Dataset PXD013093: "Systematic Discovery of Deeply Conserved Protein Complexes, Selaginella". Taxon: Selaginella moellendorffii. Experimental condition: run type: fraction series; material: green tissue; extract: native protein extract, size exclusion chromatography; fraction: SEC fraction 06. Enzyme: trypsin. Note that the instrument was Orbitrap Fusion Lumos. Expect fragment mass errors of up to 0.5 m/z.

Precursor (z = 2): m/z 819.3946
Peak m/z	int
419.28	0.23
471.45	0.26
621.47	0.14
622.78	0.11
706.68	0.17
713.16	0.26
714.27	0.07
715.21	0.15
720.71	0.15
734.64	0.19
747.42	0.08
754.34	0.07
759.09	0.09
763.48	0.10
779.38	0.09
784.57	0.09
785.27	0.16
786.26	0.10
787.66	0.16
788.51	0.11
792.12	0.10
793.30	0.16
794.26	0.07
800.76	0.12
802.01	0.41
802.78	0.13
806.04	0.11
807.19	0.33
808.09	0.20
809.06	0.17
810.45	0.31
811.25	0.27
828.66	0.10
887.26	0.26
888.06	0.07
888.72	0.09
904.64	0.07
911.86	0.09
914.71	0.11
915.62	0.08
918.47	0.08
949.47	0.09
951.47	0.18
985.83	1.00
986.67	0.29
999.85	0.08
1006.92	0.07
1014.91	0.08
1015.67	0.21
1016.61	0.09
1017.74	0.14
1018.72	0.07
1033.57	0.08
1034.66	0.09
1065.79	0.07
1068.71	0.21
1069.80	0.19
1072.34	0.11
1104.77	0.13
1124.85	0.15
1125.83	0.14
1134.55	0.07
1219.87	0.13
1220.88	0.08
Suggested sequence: VVEEIGNYLSDPM[Oxidation]R
Conf.: 90%
Chemical formula: C70H112N18O25S
Intensity explained: 20%
Bond coverage: 6 of 13
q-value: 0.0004
Precursor neutral mass: 1636.775 Da
Peak assignments:
419.28,y3
621.47,y5
734.64,y6
1068.71,y9
720.71,y12^2
904.64,b8
1017.74,b9
1104.77,b10
1219.87,b11
999.85,b9-H2O
810.45,parent-H2O^2
1018.72,b9 M+1
1220.88,b11 M+1